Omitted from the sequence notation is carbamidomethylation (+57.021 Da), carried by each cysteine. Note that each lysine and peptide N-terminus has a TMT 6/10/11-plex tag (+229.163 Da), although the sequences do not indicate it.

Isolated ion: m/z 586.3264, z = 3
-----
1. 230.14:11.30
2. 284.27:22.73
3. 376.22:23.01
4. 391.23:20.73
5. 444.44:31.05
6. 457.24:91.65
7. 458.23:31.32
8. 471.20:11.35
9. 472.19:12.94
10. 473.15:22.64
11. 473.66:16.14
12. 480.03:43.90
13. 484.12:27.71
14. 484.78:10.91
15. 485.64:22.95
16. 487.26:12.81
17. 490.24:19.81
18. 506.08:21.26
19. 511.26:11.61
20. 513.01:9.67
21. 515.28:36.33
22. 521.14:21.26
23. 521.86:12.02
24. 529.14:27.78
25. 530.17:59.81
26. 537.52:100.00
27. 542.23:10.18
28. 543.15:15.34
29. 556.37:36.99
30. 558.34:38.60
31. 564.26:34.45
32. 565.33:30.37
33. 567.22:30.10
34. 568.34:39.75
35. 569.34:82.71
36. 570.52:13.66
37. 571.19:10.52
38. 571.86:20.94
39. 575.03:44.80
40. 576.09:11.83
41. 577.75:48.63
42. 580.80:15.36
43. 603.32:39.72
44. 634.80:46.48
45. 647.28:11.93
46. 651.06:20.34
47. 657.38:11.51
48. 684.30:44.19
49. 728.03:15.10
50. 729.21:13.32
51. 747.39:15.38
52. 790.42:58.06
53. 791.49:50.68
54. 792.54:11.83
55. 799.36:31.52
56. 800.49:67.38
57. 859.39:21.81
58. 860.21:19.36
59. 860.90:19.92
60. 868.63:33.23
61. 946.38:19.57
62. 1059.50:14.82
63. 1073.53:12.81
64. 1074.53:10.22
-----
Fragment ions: [(537.52, "b8^2+"), (457.24, "y4"), (790.42, "b5"), (577.75, "b9-18^2+"), (684.30, "y6"), (480.03, "b7^2+"), (799.36, "y7"), (458.23, "y4 13C"), (567.22, "y5-18"), (484.12, "y9^2+"), (651.06, "b10^2+"), (747.39, "b12-18^2+"), (1073.53, "b8"), (511.26, "b3-18"), (1074.53, "b8 13C")]
Best hit: VLSFNPADVQPNAR
Assignment confidence: fairly confident
Lower-ranked matches: none
Modified residues: only the fixed ones
Error: +5.9 ppm
Cleavages seen: 4 of 13
Protein: Uncharacterized lipoprotein YbaY (ybaY, P77717)
Position in protein: 102-115
Protein's organism: Escherichia coli
Observed mass: 1755.957 Da
Order taken from the database: V1-N5, P6-A7, V9-Q10, P11-R14

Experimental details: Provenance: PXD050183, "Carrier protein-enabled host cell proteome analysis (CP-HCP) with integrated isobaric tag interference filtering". The sample derives from Escherichia coli. Sample details: strain: DH5-alpha; material: cell lysate digest; medium: LB broth. The digesting enzyme was trypsin. Mass spectrometer Orbitrap Fusion, fragmentation CID. MS2 resolution: low (0.5 m/z tolerance).